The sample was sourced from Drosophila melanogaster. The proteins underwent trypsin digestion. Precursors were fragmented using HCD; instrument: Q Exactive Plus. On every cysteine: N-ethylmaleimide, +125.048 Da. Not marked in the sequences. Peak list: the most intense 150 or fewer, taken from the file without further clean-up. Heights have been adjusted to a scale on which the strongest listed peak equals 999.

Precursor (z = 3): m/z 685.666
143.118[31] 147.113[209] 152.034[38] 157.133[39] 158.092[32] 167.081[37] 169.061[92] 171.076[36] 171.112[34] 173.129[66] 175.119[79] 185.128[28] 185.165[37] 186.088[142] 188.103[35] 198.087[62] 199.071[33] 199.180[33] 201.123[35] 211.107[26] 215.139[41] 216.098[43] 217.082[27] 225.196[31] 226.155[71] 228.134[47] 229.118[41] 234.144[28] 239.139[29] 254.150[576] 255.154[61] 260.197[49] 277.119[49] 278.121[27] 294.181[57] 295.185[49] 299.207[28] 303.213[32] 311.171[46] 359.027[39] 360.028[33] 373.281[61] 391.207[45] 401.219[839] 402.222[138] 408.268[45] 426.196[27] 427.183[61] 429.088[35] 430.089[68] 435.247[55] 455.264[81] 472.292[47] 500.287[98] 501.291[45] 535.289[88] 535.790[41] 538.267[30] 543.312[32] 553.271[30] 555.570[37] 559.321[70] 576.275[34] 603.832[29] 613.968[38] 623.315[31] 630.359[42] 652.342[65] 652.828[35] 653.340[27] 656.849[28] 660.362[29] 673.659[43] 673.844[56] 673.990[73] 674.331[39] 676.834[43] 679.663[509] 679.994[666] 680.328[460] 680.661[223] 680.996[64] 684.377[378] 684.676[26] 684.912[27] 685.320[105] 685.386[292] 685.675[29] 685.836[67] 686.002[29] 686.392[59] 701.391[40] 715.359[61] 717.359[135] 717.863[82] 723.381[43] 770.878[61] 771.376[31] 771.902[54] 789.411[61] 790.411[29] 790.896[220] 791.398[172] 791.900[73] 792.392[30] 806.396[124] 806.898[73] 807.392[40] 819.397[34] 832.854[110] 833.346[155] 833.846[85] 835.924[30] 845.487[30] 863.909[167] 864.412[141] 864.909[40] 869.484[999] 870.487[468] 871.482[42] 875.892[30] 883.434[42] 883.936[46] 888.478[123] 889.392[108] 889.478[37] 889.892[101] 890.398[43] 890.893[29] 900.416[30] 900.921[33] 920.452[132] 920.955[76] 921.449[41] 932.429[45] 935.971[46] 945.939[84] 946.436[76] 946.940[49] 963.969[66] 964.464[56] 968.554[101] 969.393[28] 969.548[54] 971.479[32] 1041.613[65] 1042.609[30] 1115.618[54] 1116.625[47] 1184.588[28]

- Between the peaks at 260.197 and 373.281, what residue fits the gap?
  Gap: 113.084 | Match: leucine or isoleucine (L/I) | Residue mass: 113.084

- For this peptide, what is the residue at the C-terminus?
  Residue: lysine (K).

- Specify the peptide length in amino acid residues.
  Number of residues: 16.

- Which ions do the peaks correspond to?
  147.11,y1
260.20,y2
373.28,y3
535.29,y8++
1184.59,y9
656.85,y10++
770.88,y11++
806.40,y12++
863.91,y13++
576.28,y13+++
920.45,y14++
613.97,y14+++
963.97,y15++
216.10,b2
198.09,b2-H2O
199.07,b2-NH3
311.17,b3-H2O
426.20,b4-H2O
427.18,b4-NH3
969.39,b8-NH3
832.85,b13-H2O++
833.35,b13-NH3++
889.39,b14-H2O++
945.94,b15-H2O++
188.10,a2
679.66,parent-H2O+++
535.79,y8++ iso1
679.99,parent-H2O+++ iso1
680.33,parent-H2O+++ iso2
680.66,parent-H2O+++ iso3
771.38,y11++ iso1
806.90,y12++ iso1
807.39,y12++ iso2
833.85,b13-NH3++ iso1
864.41,y13++ iso1
864.91,y13++ iso2
889.89,b14-H2O++ iso1
890.40,b14-H2O++ iso2
890.89,b14-H2O++ iso3
920.96,y14++ iso1
921.45,y14++ iso2
946.44,b15-H2O++ iso1
946.94,b15-H2O++ iso2
964.46,y15++ iso1

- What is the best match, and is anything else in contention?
  QSIDACKDYFRDDLIK (prob. 99%)